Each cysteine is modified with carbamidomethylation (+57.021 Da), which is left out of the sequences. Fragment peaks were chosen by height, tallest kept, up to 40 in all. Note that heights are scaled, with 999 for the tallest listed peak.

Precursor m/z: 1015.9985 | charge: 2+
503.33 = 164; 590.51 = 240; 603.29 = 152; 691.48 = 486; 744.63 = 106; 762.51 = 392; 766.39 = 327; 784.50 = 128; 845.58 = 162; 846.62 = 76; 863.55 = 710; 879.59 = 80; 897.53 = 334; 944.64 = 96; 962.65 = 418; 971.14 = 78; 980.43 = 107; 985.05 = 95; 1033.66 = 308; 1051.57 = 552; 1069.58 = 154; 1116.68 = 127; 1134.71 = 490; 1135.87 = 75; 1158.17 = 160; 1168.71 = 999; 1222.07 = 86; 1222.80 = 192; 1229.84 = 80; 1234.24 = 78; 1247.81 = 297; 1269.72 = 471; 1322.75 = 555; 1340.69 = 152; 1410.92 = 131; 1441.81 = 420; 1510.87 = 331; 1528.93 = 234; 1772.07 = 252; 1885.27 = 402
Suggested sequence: (fo)-GEFTGTYITAVTATSNEIK, high
Modifications: formylation on the N-terminus
Molecular formula: C89H139N21O33
Precursor mass error: -1.0 ppm
Intensity explained: 88%
Source protein: Avidin (AVD, P02701)
Location: 51-69
Protein's organism: Gallus gallus
Measured neutral mass: 2029.982 Da
Ion assignments: 503.33: y4 | 590.51: y5 | 603.29: b6-H2O | 691.48: y6 | 762.51: y7 | 766.39: b7-H2O | 784.50: b7 | 845.58: y8-H2O | 863.55: y8 | 879.59: b8-H2O | 897.53: b8 | 944.64: y9-H2O | 962.65: y9 | 980.43: b9-H2O | 1033.66: y10 | 1051.57: b10-H2O | 1069.58: b10 | 1116.68: y11-H2O | 1134.71: y11 | 1135.87: y11 M+1 | 1168.71: b11 | 1229.84: y12-H2O | 1247.81: y12 | 1269.72: b12 | 1322.75: b13-H2O | 1340.69: b13 | 1410.92: y13 | 1441.81: b14 | 1510.87: b15-H2O | 1528.93: b15 | 1772.07: b17

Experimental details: Organism: Homo sapiens. enzyme=trypsin. Analysis was carried out on LTQ Orbitrap Velos. Fragments were measured at unit resolution, so match them within 0.5 m/z.